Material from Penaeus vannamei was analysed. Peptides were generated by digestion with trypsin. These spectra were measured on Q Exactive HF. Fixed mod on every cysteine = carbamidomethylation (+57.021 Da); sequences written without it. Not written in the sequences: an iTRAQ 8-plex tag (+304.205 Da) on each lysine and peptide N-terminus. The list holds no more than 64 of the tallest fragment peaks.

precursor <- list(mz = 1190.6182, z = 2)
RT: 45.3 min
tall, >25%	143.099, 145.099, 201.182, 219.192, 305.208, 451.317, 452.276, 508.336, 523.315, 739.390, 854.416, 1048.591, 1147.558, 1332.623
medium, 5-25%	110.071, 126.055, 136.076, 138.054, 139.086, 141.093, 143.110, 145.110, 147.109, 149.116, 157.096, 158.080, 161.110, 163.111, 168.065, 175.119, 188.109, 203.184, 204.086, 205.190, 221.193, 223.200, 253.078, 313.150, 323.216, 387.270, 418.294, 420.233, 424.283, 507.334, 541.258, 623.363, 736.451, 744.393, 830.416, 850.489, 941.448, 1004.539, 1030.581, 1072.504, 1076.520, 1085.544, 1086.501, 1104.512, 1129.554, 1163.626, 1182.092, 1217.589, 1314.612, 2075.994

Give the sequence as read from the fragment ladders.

The precursor ion at m/z 1190.6182 carries charge 2+, so its neutral mass is 2379.222 Da.

Starting from water plus a proton (19.018), the y series reads from the C-terminus:
y1 451.317: +432.299 = K(+304.21)
y2 508.336: +57.019 = G
y3 623.363: +115.027 = possibly D
y4 736.451: +113.088 = L/I
y5 850.489: +114.038 = N
y7 1048.591: +198.102 = maybe P + T; order not shown
y8 1163.626: +115.035 = D
From the final y ion to the whole peptide (MH+): 1216.60 = an unread stretch

Starting from a proton (1.007), the b series reads from the N-terminus:
b1 452.276: +451.269 = F with the terminal +304.21
b2 523.315: +71.039 = A
b4 739.390: +216.075 = maybe D + T, or E + S; order not shown
b5 854.416: +115.026 = D
b6 941.448: +87.032 = S
b7 1104.512: +163.064 = Y
b8 1217.589: +113.077 = L/I
b9 1332.623: +115.034 = D

Reading, N- to C-terminus: FA[gap 216.075]DSYLD[gap 198.102]NL[gap 115.027]GK (unresolved stretches are given as masses). Leu and Ile weigh the same, so both are written L.

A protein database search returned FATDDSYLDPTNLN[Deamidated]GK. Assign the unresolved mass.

Gap 216.075 -> TD (216.075)
Gap 198.102 -> PT (198.100)
Gap 115.027 -> N[Deamidated] (115.027)
Whole peptide: calculated 2379.206 Da, measured 2379.222.

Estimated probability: 99%
Ion assignments: imm. Y 136.076; internal PTN 313.150; a1 424.283; y1 451.317; b1 452.276; y2 508.336; b2 523.315; internal PTNLN[Deamidated] 541.258; y3 623.363; y4 736.451; b4 739.390; y5 850.489; b5 854.416; b6 941.448; y7-H2O 1030.581; y7 1048.591; a7 1076.520; b7-H2O 1086.501; b7 1104.512; y8 1163.626; prec-NH3^2 1182.092; b8 1217.589; b9-H2O 1314.612; b9 1332.623